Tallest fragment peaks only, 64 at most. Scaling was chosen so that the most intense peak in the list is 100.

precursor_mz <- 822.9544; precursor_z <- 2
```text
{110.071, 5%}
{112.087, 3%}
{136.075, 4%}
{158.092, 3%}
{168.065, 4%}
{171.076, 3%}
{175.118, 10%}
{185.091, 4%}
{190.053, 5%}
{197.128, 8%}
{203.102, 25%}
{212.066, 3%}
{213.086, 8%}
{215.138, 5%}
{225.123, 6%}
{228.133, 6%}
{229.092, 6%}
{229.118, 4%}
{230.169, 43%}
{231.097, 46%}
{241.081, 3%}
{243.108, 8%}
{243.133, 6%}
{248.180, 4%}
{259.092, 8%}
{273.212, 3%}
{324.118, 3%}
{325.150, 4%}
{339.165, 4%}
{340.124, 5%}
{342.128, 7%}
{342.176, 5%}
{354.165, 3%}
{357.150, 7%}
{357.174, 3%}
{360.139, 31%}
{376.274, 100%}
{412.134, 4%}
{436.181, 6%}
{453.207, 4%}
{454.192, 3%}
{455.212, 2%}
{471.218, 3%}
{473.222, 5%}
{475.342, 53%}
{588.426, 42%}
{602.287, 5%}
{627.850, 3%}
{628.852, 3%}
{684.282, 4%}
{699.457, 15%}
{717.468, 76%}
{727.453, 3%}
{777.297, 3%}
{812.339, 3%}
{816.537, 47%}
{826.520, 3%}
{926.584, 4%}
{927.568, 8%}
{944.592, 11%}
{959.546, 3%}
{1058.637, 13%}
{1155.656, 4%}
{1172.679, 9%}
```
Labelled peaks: 376.274 (y1 +K[+229.1629]), 475.342 (y2 +V), 588.426 (y3 +L), 717.468 (y4 +E), 816.537 (y5 +V), 944.592 (y6 +Q), 1058.637 (y7 +N), 1172.679 (y8 +N), 231.097 (b2 +TE), 360.139 (b3 +E), 473.222 (b4 +L), 699.457 (y4-H2O), 926.584 (y6-H2O), 927.568 (y6-NH3), 1155.656 (y8-NH3), 213.086 (b2-H2O), 342.128 (b3-H2O), 455.212 (b4-H2O), 684.282 (b6-NH3), 812.339 (b7-NH3), 203.102 (a2), 215.138 (int EL-CO), 225.123 (int EL-H2O), 228.133 (int LN), 229.092 (int NN), 229.118 (int VE), 241.081 (int EE-H2O), 243.108 (int NQ), 243.133 (int EL), 259.092 (int EE), 339.165 (int ELN-H2O), 342.176 (int LNN), 357.150 (int NNQ), 357.174 (int ELN), 471.218 (int ELNN), 230.169 (cleaved tag)
Best candidate: TEELNNQVELVK[+229.1629] (very strong)
Mods: a TMT 6/10/11-plex tag on K12
Explained intensity: 84%
Bonds covered: 10 of 11
Order not shown by the fragments: T1-E2

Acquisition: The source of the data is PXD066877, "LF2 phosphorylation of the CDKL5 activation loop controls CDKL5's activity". The sample was obtained from Chlamydomonas reinhardtii. Experimental condition: method: TMT 6-plex, Q Exactive Plus. The proteins underwent trypsin digestion. Method used for fragmentation: HCD.